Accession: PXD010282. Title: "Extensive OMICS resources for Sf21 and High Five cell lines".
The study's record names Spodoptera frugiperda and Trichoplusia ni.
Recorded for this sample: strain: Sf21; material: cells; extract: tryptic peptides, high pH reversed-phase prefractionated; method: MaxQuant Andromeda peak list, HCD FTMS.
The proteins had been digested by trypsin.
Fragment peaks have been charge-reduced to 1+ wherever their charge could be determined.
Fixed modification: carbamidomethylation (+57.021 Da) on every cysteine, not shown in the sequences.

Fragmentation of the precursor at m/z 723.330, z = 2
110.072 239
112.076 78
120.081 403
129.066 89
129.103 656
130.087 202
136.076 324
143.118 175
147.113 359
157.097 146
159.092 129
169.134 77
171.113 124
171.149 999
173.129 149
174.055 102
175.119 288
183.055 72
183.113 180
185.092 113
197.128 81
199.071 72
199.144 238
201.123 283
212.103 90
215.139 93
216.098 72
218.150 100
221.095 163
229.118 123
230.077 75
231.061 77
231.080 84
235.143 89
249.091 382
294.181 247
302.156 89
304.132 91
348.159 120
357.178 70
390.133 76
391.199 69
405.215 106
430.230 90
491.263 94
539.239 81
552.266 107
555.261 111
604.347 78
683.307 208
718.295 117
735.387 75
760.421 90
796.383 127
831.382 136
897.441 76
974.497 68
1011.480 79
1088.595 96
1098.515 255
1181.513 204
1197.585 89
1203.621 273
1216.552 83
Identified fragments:
120.081  imm. F
129.103  y1-H2O
130.087  y1-NH3
147.113  y1
185.092  b2-CH4SO
221.095  a2
231.080  b2-H2O
249.091  b2
294.181  y2
348.159  b3
390.133  MEE internal
405.215  y3-H2O
552.266  y4
683.307  y5
897.441  y7
1011.480  y8
1098.515  y9
1197.585  y10
Interpretation: M[Oxidation]TVSNTIMEEFK, 0.90
Mods: oxidation on M1
Molecular formula: C61H100N14O22S2
Calculated mass: 1444.6578 Da
Intensity explained: 36%
Bonds covered: 8 of 11
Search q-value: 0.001